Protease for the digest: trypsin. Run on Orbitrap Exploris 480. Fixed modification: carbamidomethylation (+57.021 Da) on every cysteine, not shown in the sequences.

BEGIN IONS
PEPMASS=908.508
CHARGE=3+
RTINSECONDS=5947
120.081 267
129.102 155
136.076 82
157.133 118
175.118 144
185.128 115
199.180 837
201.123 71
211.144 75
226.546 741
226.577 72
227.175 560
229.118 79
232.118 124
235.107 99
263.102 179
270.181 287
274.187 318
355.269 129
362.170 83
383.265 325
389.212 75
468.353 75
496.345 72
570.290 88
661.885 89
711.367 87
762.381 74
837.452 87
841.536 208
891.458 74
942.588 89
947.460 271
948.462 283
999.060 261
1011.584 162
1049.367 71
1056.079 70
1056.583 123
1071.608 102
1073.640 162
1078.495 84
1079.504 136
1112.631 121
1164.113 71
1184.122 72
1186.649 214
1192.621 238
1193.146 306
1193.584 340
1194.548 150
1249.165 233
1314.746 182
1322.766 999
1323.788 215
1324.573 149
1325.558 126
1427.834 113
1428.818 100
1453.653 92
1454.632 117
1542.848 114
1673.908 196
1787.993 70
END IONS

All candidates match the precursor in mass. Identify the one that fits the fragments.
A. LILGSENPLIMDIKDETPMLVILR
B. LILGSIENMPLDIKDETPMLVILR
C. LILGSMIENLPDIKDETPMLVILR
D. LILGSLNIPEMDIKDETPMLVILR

Option A. Matched fragment ions of the b and y series: 17 for A, 13 for B, 13 for C and 15 for D.

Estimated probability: 0.99
Labelled peaks:
- 175.118: y1+
- 199.180: a2+
- 227.175: b2+
- 837.452: y14++
- 841.536: y7+
- 891.458: b16++
- 942.588: y8+
- 999.060: y17++
- 1056.079: y18++
- 1056.583: y18++ isotope
- 1071.608: y9+
- 1164.113: y20++
- 1184.122: y21-NH3++
- 1186.649: y10+
- 1192.621: y21++
- 1249.165: y22++
- 1314.746: y11+
- 1427.834: y12+
- 1542.848: y13+
- 1673.908: y14+